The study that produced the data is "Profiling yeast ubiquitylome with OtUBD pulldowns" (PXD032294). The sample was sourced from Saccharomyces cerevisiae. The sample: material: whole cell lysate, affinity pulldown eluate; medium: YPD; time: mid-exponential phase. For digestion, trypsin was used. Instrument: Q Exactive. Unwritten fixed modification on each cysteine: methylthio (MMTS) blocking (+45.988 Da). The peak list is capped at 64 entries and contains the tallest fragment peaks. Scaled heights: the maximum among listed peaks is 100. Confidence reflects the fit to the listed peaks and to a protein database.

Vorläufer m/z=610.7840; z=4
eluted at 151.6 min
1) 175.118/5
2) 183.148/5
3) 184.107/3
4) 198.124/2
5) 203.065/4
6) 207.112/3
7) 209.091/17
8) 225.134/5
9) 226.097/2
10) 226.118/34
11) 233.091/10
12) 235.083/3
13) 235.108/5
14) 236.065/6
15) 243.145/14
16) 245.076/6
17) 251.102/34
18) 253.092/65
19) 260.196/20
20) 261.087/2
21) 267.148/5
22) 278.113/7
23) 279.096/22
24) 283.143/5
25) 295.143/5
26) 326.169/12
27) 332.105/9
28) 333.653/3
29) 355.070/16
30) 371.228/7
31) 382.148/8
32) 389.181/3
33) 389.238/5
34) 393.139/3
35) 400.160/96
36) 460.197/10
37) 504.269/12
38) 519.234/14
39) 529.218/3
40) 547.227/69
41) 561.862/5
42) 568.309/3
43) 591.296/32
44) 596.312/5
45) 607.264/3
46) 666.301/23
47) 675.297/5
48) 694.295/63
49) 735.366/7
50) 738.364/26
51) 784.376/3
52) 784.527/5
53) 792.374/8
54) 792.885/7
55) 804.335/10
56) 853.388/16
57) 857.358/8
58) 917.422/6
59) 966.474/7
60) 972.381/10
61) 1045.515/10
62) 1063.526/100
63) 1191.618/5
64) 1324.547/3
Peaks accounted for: 260.196 [y2 +IK], 389.238 [y3 +E], 504.269 [y4 +D], 591.296 [y5 +S], 738.364 [y6 +F], 853.388 [y7 +D], 966.474 [y8 +L], 1063.526 [y9 +P], 1191.618 [y10 +K], 596.312 [y10++], 792.374 [y13++ +DYN], 253.092 [b2 +DH], 400.160 [b3 +F], 547.227 [b4 +F], 694.295 [b5 +F], 857.358 [b6 +Y], 972.381 [b7 +D], 371.228 [y3-H2O], 1045.515 [y9-H2O], 235.083 [b2-H2O], 382.148 [b3-H2O], 529.218 [b4-H2O], 519.234 [a4], 666.301 [a5], 203.065 [int(SD)], 207.112 [int(FS-CO)], 235.108 [int(FS)], 243.145 [int(NK)], 245.076 [int(DE)], 251.102 [int(YD-CO)], 267.148 [int(FF-CO)], 278.113 [int(YN)], 279.096 [int(YD)], 295.143 [int(FF)], 326.169 [int(PLD)], 332.105 [int(SDE)], 393.139 [int(DYN)], 675.297 [int(PLDFSD)]
Assignment: DHFFFYDYNKPLDFSDEIK (prob. 99%)
Mods: none
Elemental formula: C117H154N24O34
Theoretical neutral mass: 2439.1059 Da
Precursor error: +0.4 ppm
Explained intensity: 81%
Taxon: Saccharomyces cerevisiae
Observed mass: 2439.107 Da